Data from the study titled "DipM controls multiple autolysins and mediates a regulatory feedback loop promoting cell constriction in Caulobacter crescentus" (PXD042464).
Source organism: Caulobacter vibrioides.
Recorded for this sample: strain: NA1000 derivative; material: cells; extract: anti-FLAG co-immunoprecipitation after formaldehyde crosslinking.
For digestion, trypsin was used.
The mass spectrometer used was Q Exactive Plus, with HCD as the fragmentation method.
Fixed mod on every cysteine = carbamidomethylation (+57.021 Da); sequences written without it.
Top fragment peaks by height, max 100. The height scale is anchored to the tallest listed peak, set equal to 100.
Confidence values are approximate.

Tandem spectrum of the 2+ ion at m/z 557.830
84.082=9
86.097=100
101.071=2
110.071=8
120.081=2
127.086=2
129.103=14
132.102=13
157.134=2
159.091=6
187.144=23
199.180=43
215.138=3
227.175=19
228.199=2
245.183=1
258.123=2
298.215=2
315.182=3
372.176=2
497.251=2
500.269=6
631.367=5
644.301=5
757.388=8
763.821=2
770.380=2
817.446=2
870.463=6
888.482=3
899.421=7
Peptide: LLAWKEEIL - confident, 99%
Modifications: none
Formula: C54H87N11O14
Calculated monoisotopic mass: 1113.6434 Da
Intensity explained: 72%
Bonds covered: 5 of 8
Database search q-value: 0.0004
From protein: RNA polymerase-binding transcription factor DksA (dksA, B8H0C0)
Location: 34-42
Neutral mass: 1113.645 Da
Residues whose order the peaks leave open: K5-E7
Fragment matches: [(132.102, "y1+"), (245.183, "y2+"), (631.367, "y5+"), (817.446, "y6+"), (888.482, "y7+"), (227.175, "b2+"), (298.215, "b3+"), (870.463, "b7+"), (199.180, "a2+"), (258.123, "internal AW"), (315.182, "internal WK"), (372.176, "internal EEI"), (500.269, "internal KEEI"), (84.082, "immonium K-NH3"), (86.097, "immonium L/I"), (159.091, "immonium W")]